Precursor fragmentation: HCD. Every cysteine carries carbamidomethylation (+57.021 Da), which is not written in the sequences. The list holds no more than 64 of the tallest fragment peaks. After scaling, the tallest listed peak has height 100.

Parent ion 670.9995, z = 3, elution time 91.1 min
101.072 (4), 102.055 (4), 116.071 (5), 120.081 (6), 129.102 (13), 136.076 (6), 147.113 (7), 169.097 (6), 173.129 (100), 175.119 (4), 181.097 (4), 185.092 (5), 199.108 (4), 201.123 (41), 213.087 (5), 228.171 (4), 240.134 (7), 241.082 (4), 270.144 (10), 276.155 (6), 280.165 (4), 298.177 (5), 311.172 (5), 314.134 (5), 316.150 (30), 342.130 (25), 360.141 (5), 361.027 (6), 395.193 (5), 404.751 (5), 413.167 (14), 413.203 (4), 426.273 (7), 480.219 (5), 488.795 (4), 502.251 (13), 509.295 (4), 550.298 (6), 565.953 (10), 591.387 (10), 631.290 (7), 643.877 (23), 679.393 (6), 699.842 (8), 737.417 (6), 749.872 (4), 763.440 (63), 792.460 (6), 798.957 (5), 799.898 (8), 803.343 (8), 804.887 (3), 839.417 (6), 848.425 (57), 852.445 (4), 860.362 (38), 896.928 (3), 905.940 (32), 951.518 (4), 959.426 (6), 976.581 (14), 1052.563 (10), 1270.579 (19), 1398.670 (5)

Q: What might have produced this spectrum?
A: SLDPTVKPVDVGGDEPEEK
Confidence: almost certain, 99%
Close rivals: n/a

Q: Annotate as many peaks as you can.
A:
102.055 → imm(E)
129.102 → y1-H2O
147.113 → y1
173.129 → a2
181.097 → internal PT-H2O
185.092 → internal DP-CO
199.108 → internal PT
201.123 → b2
213.087 → internal DP
228.171 → internal VK
276.155 → y2
280.165 → internal PTV-H2O
298.177 → internal PTV
314.134 → internal DPT
316.150 → b3
342.130 → internal DEP
395.193 → b4-H2O
413.203 → b4
426.273 → internal PTVK
480.219 → y9++
502.251 → y4
565.953 → y16+++
631.290 → y5
699.842 → y13++
799.898 → y15++
803.343 → y7
839.417 → y16-H2O++
848.425 → y16++
860.362 → y8
896.928 → y17-H2O++
905.940 → y17++
959.426 → y9
1052.563 → b10
1270.579 → y12
1398.670 → y13